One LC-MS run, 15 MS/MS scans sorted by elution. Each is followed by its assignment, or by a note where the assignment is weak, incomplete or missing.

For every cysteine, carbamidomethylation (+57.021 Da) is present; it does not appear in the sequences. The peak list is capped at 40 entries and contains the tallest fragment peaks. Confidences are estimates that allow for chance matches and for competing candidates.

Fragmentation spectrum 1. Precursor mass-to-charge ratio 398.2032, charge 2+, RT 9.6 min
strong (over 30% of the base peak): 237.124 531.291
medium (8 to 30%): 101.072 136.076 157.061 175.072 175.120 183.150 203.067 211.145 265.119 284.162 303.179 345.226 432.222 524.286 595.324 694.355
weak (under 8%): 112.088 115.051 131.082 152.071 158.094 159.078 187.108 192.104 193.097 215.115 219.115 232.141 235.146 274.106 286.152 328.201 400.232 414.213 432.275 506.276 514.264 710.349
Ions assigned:
a2	237.12
y5	531.29
y3	303.18
imm(Y)	136.08
b2	265.12
y1	175.12
y6	694.36
y3-17	286.15
y2	232.14
y1-17	158.09
imm(R-17)	112.09
y5-17	514.26
y2-17	215.12
Proposed peptide: TYLDAGR
Confidence: fairly confident, 85%
Not ruled out: none close
Calculated mass: 794.3923 Da
Precursor error: -0.5 ppm

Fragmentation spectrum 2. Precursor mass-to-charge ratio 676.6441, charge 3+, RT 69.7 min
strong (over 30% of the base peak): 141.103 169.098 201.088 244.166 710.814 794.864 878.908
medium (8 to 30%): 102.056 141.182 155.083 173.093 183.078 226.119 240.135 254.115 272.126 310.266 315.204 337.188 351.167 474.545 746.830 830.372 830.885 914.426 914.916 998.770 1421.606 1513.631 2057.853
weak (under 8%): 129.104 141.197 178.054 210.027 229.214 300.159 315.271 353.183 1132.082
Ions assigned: none made
Proposed peptide: unassigned

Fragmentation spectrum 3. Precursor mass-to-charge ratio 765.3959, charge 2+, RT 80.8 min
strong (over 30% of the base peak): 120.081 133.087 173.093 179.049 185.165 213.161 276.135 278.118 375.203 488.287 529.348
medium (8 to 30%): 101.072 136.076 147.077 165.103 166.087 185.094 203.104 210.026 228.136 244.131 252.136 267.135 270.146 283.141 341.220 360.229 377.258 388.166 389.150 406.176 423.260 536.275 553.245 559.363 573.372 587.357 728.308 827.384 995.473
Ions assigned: none made
Proposed peptide: none found

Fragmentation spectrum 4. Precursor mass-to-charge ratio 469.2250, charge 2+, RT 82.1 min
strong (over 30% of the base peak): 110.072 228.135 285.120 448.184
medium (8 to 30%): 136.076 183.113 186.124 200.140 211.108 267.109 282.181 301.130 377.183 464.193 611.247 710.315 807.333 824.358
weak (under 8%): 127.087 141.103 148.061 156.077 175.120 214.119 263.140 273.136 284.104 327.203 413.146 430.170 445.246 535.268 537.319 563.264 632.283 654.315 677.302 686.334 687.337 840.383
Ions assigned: none made
Proposed peptide: none found

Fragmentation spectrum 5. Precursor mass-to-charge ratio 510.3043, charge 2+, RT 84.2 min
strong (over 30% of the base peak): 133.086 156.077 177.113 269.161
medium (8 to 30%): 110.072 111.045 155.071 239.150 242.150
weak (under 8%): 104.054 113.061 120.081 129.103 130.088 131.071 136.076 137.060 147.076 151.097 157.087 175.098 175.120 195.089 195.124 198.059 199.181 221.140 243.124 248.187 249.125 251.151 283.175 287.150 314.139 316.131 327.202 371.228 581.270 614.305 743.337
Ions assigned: none made
Proposed peptide: none found

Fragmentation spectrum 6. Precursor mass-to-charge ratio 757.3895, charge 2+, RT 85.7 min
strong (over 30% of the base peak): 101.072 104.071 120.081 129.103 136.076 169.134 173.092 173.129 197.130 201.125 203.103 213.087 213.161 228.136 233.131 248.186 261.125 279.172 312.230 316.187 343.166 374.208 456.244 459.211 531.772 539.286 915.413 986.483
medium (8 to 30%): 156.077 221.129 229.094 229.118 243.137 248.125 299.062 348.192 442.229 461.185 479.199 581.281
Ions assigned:
b3	343.17
y3	316.19
y2-18	201.13
b4	456.24
b2	228.14
Proposed peptide: INDLVNATLEDPVT
Confidence: tentative, 60%
Not ruled out: none close

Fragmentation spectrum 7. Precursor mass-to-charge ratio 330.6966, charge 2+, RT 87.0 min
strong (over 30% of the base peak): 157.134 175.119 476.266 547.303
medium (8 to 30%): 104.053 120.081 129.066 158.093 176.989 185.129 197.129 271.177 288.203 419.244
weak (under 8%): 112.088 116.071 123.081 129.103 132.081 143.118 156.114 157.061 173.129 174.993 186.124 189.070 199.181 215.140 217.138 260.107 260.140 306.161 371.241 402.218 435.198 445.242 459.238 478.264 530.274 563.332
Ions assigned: none made
Proposed peptide: unidentified

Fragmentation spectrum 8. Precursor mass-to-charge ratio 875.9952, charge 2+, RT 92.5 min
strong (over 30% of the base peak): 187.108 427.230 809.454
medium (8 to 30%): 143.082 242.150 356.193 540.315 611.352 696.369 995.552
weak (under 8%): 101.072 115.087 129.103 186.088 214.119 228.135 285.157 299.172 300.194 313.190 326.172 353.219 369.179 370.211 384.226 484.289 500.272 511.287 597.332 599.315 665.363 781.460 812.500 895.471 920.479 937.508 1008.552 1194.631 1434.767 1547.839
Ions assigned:
b5	427.23
b6	540.32
b4	356.19
b7	611.35
int VAA	242.15
b3	285.16
b2	186.09
Proposed peptide: ANVAAIATTSAKLHNIR
Confidence: doubtful, 30%
Not ruled out: none close

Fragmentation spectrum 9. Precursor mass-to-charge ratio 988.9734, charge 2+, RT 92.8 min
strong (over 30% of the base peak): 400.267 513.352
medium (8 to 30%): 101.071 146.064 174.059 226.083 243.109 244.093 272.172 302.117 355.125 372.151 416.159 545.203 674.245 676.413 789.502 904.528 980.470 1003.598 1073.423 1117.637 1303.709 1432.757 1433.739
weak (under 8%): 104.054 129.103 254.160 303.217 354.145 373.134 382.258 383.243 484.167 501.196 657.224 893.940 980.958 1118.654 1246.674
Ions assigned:
y3	400.27
y4	513.35
imm(Q)	101.07
b2	302.12
b4	545.20
b1	174.06
y7	904.53
y11	1303.71
int QN	243.11
y6	789.50
y5	676.41
int NE	244.09
b3	416.16
b9	1073.42
y9	1117.64
a1	146.06
int NE-18	226.08
int QNE	372.15
int NEE-18	355.13
y12	1432.76
y8	1003.60
b5	674.25
prec-17^2	980.47
y15-17^2	893.94
int PR	254.16
int NEE	373.13
imm(M)	104.05
y3-17	383.24
int QNEE	501.20
y3-18	382.26
y10	1246.67
b5-17	657.22
y2	303.22
y1-18	129.10
Proposed peptide: [+42.0106]-MQNEEGENVDLYIPRK
Confidence: confident, 99%
Not ruled out: none close
Calculated mass: 1975.9309 Da
Precursor error: +0.7 ppm

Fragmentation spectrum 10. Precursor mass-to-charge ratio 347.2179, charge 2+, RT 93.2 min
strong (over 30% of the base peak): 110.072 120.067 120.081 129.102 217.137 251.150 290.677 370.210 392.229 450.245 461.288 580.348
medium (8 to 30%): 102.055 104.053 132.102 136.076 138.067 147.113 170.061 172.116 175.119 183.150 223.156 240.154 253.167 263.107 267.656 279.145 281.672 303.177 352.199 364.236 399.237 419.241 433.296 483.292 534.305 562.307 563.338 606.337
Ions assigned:
y6^2	290.68
y6	580.35
y1-18	129.10
a2	183.15
y5	483.29
y1	147.11
Proposed peptide: LPAAPPK
Confidence: tentative, 50%
Not ruled out: none close

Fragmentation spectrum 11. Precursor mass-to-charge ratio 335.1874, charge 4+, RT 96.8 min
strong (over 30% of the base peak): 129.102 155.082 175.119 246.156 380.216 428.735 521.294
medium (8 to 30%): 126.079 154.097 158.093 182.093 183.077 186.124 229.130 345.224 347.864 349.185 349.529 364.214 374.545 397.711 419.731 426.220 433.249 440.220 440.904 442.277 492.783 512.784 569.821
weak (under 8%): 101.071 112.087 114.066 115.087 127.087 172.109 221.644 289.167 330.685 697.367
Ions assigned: none made
Proposed peptide: no reliable match

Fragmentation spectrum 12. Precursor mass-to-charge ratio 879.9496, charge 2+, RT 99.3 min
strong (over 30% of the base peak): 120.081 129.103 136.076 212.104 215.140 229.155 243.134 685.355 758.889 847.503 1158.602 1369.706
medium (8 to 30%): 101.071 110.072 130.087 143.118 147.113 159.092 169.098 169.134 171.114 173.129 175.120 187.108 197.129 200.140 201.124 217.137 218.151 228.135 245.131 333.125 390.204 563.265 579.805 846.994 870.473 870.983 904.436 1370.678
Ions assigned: none made
Proposed peptide: no confident match

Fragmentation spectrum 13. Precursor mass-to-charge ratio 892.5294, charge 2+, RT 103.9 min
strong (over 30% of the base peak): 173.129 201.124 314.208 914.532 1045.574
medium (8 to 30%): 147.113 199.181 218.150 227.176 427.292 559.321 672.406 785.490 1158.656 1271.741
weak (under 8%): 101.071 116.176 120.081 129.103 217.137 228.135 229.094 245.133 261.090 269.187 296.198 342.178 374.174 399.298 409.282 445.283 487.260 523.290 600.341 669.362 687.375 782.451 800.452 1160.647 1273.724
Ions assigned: none made
Proposed peptide: none found

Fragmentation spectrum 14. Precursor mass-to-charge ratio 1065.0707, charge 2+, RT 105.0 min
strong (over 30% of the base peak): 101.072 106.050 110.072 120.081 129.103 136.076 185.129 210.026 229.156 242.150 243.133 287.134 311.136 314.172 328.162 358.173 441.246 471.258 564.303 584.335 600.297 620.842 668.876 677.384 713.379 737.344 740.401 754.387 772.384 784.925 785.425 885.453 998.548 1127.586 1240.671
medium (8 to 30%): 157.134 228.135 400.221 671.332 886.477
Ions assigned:
b3	328.16
a1	101.07
b10	1127.59
b8	885.45
b3-17	311.14
int ALE	314.17
b7	772.38
b9	998.55
b4	441.25
y1	106.05
b7-18	754.39
b11	1240.67
int SGAA	287.13
y8-18	671.33
Proposed peptide: QAQITTELIEIISGAAALEAS
Confidence: fairly confident, 90%
Not ruled out: none close
Calculated mass: 2128.1263 Da
Precursor error: +0.2 ppm

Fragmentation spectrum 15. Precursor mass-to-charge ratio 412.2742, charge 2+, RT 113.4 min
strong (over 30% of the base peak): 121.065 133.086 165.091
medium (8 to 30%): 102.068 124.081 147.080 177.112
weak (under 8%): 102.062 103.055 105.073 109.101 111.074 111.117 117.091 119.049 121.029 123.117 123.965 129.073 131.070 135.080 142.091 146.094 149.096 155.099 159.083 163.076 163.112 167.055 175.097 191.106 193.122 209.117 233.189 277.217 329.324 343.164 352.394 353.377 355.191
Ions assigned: none made
Proposed peptide: no reliable match

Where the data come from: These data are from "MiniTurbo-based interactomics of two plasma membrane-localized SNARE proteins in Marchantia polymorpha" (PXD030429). The sample was obtained from Marchantia polymorpha. Cleaved with trypsin. The fragmentation method was HCD, and the measurements were made on Q Exactive.